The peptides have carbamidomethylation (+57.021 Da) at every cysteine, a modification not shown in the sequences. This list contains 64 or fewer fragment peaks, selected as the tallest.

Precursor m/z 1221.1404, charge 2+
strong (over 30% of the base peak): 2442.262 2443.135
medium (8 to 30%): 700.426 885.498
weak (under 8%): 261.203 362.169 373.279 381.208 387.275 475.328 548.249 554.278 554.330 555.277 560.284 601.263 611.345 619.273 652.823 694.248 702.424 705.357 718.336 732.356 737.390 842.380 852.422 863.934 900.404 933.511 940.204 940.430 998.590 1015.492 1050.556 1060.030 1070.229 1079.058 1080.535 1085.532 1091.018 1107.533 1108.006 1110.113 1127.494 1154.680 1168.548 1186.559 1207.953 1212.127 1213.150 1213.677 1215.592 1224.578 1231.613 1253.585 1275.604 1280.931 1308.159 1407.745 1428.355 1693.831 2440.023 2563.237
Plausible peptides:
1) ATIGSFQFGYNTGVINAPETILK [0.90]
Modified residues: none
Chemical formula: C112H173N27O34
Monoisotopic mass: 2440.2638 Da
Error: +1.0 ppm
Share of listed intensity explained: 15%
From protein: Solute carrier family 2, facilitated glucose transporter member 3 (Slc2a3, P32037)
Taxon: Mus musculus
Neutral mass: 2440.266 Da
Cleavage: one end was not made by the enzyme
Annotated peaks: 373.279 -> y3; 700.426 -> y6; 885.498 -> y8; 998.590 -> y9; 1154.680 -> y11; 705.357 -> b7; 852.422 -> b8; 1186.559 -> b11; 1168.548 -> b11-H2O; 1212.127 -> parent-H2O++

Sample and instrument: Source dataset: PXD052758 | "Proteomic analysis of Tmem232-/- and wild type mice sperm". Sample source (organism): Mus musculus. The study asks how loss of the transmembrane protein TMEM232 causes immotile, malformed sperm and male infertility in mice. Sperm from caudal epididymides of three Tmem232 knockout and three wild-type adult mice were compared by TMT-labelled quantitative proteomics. Experimental condition: material: sperm from caudal epididymis; time: 8 weeks old; multiplexed genotypes: Tmem232 knockout and wild type. The digest was prepared with trypsin. The mass spectrometer used for acquisition was timsTOF Pro. Processing: isotope clusters collapsed and converted to charge 1; other peaks left as measured.